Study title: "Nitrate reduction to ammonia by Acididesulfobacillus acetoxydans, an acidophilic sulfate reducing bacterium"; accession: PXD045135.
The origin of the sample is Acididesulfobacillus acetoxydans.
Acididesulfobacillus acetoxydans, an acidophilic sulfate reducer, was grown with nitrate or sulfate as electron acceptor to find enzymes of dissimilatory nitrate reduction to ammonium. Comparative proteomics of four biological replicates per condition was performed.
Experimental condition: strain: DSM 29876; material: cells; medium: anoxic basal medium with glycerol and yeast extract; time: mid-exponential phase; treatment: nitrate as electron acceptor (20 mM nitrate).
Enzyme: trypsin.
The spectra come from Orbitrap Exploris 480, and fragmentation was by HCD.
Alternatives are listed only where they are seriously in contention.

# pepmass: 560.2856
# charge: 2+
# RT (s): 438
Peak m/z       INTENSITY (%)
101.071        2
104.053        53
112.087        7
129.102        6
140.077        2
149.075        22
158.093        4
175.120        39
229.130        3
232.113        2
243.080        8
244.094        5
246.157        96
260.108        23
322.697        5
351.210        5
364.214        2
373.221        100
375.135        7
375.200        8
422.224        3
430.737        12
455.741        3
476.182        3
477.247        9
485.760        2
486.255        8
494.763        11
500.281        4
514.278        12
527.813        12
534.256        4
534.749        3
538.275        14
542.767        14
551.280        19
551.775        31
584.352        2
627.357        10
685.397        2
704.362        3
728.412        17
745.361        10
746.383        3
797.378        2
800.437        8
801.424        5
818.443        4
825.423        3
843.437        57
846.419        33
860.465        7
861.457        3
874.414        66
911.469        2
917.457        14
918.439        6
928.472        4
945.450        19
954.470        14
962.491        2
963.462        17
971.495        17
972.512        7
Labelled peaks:
101.071	Q immonium
104.053	M immonium
112.087	R-NH3 immonium
158.093	y1-NH3
175.120	y1
229.130	y2-NH3
232.113	a2
243.080	b2-NH3
244.094	int. QD
246.157	y2
260.108	b2
322.697	y5++
364.214	y6-H2O++
373.221	y6++
375.135	b3
375.200	y3
422.224	y7-NH3++
430.737	y7++
476.182	b4
485.760	y8-H2O++
486.255	y8-NH3++
494.763	y8++
514.278	y4-NH3
551.280	p-H2O++
551.775	p-NH3++
627.357	y5-NH3
728.412	y6-NH3
843.437	y7-NH3
846.419	a7
860.465	y7
874.414	b7
917.457	a8
945.450	b8
971.495	y8-NH3
Suggested sequence: MQDTLREAR
Match confidence: confident
Mods: none
Molecular formula: C44H78N16O16S
Monoisotopic mass: 1118.5502 Da
Explained intensity: 78%
Cleavages seen: 7 of 8
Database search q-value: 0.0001
From protein: Methylthioribose-1-phosphate isomerase (mtnA, A0A8S0X6P2)
Residues: 99-107
Organism: Acididesulfobacillus acetoxydans
Precursor neutral mass: 1118.557 Da
Order not fixed by the main ion series: L5-R6